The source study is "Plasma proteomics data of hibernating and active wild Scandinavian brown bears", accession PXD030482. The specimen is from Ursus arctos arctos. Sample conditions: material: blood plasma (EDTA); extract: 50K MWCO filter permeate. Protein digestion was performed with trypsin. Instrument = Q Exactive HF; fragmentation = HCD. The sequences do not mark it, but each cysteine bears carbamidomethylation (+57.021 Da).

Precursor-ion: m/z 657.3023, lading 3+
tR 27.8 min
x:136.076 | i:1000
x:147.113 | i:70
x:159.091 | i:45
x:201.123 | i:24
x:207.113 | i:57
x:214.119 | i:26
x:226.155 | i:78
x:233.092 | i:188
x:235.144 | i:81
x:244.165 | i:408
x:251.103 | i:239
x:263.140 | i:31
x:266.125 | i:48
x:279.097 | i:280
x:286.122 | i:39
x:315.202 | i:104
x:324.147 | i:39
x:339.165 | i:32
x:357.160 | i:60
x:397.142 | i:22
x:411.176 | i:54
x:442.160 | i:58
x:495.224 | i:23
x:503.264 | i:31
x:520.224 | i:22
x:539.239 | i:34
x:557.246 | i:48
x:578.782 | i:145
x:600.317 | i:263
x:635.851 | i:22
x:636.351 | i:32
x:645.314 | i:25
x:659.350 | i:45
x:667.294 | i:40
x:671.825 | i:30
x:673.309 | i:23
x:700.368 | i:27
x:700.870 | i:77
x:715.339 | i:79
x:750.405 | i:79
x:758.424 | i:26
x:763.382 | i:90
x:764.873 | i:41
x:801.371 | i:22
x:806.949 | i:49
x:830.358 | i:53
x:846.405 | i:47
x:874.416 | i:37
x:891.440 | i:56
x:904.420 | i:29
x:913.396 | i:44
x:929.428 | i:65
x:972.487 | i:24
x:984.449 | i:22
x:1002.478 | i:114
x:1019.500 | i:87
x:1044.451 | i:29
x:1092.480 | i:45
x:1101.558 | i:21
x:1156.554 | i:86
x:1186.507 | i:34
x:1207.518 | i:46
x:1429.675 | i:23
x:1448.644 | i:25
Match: YN(+0.98)YVSWHQQYPGMAPK
Posterior probability: 0.98
PTMs: deamidation on N2; Molecular formula: C92H124N22O25S; Intensity explained: 76%; Backbone bonds with an ion: 13 of 15; Precursor neutral mass: 1968.885 Da; Order taken from the database: Y1-N2, G12-M13
Explained peaks:
136.076	immonium Y
147.113	y(1)
159.091	immonium W
226.155	y(2)-H2O
235.144	internal-YV-CO
244.165	y(2)
251.103	a(2)
263.140	internal-YV
266.125	internal-HQ
279.097	b(2)
286.122	internal-PGM
315.202	y(3)
324.147	internal-WH
357.160	internal-PGMA
411.176	internal-SWH
442.160	b(3)
503.264	y(5)
539.239	internal-SWHQ
557.246	internal-HQQY
578.782	y(10) 2+
600.317	y(6)
671.825	y(11) 2+
715.339	y(12) 2+
763.382	y(7)
764.873	y(13) 2+
846.405	y(14) 2+
874.416	y(8)-NH3
891.440	y(8)
1002.478	y(9)-NH3
1019.500	y(9)
1156.554	y(10)
1207.518	b(9)
1429.675	y(12)